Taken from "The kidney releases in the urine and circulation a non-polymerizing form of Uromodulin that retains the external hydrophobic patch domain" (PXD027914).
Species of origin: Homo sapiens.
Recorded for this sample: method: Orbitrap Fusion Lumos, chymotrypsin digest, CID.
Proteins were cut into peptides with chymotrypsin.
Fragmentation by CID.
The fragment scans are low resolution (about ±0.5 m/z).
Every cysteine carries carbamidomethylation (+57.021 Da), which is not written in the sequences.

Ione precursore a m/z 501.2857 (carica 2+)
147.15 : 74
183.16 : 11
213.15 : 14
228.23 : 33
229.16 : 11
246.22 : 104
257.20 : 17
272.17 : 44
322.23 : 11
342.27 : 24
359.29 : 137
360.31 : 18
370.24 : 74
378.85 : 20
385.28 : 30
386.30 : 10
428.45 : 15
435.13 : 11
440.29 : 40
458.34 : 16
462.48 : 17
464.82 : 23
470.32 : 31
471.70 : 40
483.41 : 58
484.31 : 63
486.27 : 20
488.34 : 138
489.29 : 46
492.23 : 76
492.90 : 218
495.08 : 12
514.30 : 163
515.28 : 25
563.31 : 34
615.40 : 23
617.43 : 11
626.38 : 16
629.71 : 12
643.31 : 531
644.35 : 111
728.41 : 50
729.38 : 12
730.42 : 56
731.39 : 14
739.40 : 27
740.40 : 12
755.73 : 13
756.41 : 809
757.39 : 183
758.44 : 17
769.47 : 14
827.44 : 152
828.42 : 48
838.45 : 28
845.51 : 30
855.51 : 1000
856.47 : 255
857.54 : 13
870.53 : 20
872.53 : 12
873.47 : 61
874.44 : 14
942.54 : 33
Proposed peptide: RDLEELVK - near certain, 99%
Chemical formula: C43H76N12O15; Bonds covered: 7 of 7; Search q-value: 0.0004; Organism: Homo sapiens; Precursor neutral mass: 1000.557 Da; Termini: one end was not made by the enzyme; Residues whose order the peaks leave open: none
Peak assignments: b7 (855.51), b6 (756.41), b5 (643.31), b7 M+1 (856.47), b6 M+1 (757.39), b4 (514.30), y7-H2O or a7 (827.44), y4 (488.34), y3 (359.29), b5 M+1 (644.35), y2 (246.22), y1 (147.15), y6 (730.42), a6 (728.41), y4 M+1 (489.29), b2 (272.17), y2-H2O (228.23), y4-H2O (470.32), b3 (385.28), y7 (845.51), b7-NH3 (838.45), b6-NH3 (739.40), b4 M+1 (515.28), y3-NH3 (342.27), a5 (615.40), y3 M+1 (360.31), y6 M+1 (731.39), b6-NH3 M+1 (740.40), b3 M+1 (386.30)